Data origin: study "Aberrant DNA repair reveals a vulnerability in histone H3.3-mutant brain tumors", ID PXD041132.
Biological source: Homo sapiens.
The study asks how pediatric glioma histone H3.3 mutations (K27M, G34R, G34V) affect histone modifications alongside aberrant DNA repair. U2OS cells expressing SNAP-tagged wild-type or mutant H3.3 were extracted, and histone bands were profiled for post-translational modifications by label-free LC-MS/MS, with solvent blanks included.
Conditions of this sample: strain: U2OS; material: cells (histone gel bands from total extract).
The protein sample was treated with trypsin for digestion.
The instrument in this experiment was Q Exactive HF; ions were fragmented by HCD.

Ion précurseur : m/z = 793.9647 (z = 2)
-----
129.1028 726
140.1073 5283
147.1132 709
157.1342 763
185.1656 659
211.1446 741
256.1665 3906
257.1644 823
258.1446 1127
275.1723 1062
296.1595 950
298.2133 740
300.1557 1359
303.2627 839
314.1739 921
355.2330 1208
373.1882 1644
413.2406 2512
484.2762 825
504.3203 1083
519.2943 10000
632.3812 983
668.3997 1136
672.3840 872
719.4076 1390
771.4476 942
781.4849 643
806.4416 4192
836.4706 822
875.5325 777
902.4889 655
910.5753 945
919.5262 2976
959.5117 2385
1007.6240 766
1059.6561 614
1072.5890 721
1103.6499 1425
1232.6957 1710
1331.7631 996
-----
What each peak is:
mz,ion
147.1132,y1
275.1723,y2
519.2943,y4
632.3812,y5
719.4076,y6
806.4416,y7
919.5262,y8
1103.6499,y9
1232.6957,y10
1331.7631,y11
256.1665,b3
355.2330,b4
484.2762,b5
668.3997,b6
781.4849,b7
129.1028,y1-H2O
258.1446,y2-NH3
211.1446,int. LP
296.1595,int. EK(+56.03)-H2O
298.2133,int. K(+56.03)L
314.1739,int. EK(+56.03)
373.1882,int. PFQ
413.2406,int. VEK(+56.03)
Proposed peptides: {"AAIVEK(+56.03)LSSLPFQK": "fairly confident"}
Elemental formula: C74H123N17O21
Precursor error: +4.3 ppm
Intensity explained: 68%
Backbone bonds with an ion: 10 of 13
Source protein: Nuclear transport factor 2 (NUTF2, P61970)
Residues: 50-63
Residues the ladder does not order: A1-I3, P11-F12